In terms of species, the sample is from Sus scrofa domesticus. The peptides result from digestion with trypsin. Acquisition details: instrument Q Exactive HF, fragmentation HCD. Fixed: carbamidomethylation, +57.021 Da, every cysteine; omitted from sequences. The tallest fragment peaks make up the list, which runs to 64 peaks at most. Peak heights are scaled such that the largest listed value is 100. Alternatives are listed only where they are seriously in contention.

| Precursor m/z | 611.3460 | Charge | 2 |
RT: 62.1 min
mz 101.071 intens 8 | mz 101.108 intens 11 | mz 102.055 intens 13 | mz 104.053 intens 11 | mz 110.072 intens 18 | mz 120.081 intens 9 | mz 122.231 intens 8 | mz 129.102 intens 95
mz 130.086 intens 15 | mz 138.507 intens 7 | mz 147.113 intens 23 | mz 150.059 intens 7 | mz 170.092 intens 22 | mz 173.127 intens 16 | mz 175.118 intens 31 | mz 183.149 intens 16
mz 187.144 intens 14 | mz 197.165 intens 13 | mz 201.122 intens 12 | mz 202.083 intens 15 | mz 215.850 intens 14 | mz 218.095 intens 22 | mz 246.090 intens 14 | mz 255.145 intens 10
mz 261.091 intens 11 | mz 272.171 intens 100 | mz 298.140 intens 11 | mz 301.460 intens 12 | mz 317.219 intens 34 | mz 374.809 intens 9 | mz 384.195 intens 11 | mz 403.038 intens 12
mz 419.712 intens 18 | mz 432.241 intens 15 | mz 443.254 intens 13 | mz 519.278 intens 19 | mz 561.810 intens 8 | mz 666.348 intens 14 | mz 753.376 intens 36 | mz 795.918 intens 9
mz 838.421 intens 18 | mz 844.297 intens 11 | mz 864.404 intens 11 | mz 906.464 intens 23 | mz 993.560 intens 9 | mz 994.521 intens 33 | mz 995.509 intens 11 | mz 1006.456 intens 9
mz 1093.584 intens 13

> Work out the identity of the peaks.
129.102 y1-18, 753.376 y7, 317.219 y3, 994.521 y9, 147.113 y1, 519.278 y5, 432.241 y4, 130.086 y1-17, 666.348 y6, 1093.584 y10, 101.108 a1, 864.404 y8-17, 120.081 immonium F, 101.071 immonium Q

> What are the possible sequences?
KVLQSFSDGLK
Probability correct: 0.99
Other candidates: none in contention

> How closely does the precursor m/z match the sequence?
Theoretical m/z 611.3455; mass error +0.8 ppm.